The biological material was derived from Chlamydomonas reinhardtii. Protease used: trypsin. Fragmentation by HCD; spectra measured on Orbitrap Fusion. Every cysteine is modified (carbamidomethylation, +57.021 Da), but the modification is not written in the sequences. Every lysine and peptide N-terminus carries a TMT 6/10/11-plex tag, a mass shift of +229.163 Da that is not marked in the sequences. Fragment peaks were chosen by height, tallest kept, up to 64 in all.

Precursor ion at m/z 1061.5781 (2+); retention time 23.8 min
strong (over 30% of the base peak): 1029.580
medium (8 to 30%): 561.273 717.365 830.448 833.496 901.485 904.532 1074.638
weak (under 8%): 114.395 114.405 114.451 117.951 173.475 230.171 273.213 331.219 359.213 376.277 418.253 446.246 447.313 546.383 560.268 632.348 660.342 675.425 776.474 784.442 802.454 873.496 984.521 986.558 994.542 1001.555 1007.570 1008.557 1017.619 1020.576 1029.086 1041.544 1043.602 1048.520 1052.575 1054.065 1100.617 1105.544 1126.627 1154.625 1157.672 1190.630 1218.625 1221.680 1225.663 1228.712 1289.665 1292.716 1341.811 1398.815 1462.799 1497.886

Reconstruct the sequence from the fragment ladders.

The precursor's neutral mass is 2121.142 Da, given m/z 1061.5781 and charge 2+.

Reading the y ions from the C-terminus, with water plus a proton (19.018) as the start:
y1 376.277: +357.259 = K(+229.16)
y2 447.313: +71.036 = A
y3 546.383: +99.070 = V
y4 675.425: +129.042 = E
y5 776.474: +101.049 = T
y6 833.496: +57.022 = G
y7 904.532: +71.036 = A
y8 1017.619: +113.087 = L/I
y9 1074.638: +57.019 = G
y10 1221.680: +147.042 = M(+15.99)
y11 1292.716: +71.036 = A
MH+ - last y ion: 829.43 = an unassigned stretch

We read the b series from the N-terminus, starting from a proton (1.007):
b1 359.213: +358.206 = E with the terminal +229.16
b2 446.246: +87.033 = S
b3 561.273: +115.027 = D
b4 660.342: +99.069 = V
b5 717.365: +57.023 = G
b6 830.448: +113.083 = L/I
b7 901.485: +71.037 = A
b8 1048.520: +147.035 = M(+15.99)
b9 1105.544: +57.024 = G
b10 1218.625: +113.081 = L/I
b11 1289.665: +71.040 = A

The spectrum is assigned to ESDVGLAM[Oxidation]GIAGTEVAK, calculated mass 2121.139 Da. Caveat: nothing in these steps tells L from I.

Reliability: 0.99
Explained peaks: 230.171 intact tag, 331.219 a1, 359.213 b1, 376.277 y1, 418.253 a2, 446.246 b2, 447.313 y2, 546.383 y3, 561.273 b3, 632.348 a4, 660.342 b4, 675.425 y4, 717.365 b5, 776.474 y5, 802.454 a6, 830.448 b6, 833.496 y6, 873.496 a7, 901.485 b7, 904.532 y7, 984.521 b8-CH4SO, 1017.619 y8, 1029.580 p-CH4SO^2, 1041.544 b9-CH4SO, 1048.520 b8, 1052.575 p-H2O^2, 1074.638 y9, 1105.544 b9, 1154.625 b10-CH4SO, 1157.672 y10-CH4SO, 1190.630 a10, 1218.625 b10, 1221.680 y10, 1225.663 b11-CH4SO, 1228.712 y11-CH4SO, 1289.665 b11, 1292.716 y11, 1398.815 y13-CH4SO, 1497.886 y14-CH4SO